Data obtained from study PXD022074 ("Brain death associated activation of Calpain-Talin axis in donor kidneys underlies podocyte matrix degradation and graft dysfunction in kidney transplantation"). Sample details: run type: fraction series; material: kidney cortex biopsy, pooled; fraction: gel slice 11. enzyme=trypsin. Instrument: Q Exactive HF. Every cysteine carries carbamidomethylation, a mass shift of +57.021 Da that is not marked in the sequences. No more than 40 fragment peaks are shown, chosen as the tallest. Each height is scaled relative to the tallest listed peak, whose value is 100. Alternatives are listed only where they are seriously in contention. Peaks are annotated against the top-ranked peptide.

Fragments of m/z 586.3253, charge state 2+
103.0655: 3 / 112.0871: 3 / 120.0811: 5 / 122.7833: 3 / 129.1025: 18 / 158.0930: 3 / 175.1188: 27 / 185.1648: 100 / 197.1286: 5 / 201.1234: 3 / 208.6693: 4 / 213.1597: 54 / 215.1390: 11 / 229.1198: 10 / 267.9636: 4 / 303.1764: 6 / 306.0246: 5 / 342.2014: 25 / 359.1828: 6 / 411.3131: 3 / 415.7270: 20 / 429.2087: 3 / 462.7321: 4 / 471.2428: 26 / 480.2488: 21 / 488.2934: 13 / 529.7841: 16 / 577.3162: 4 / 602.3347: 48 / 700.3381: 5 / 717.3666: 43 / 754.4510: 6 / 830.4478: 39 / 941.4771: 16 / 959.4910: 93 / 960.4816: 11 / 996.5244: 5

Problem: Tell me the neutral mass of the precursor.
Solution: 1170.636 Da; that is (m/z − 1.00728) times 2.

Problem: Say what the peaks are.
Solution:
112.0871,immonium R-NH3
158.0930,y1-NH3
175.1188,y1
185.1648,a2
201.1234,int VE-CO
213.1597,b2
229.1198,int VE
303.1764,y2
342.2014,b3
359.1828,y6++
415.7270,y7++
471.2428,y8-H2O++
480.2488,y8++
488.2934,y4
529.7841,y9++
577.3162,precursor-H2O++
602.3347,y5
700.3381,y6-NH3
717.3666,y6
830.4478,y7
941.4771,y8-H2O
959.4910,y8

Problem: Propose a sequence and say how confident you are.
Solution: LVEIDNGKQR, near certain, 99%

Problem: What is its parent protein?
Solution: Prelamin-A/C (LMNA, P02545), residues 226 to 235.

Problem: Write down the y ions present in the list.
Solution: y1, y2, y4, y5, y6, y7, y8 and y9.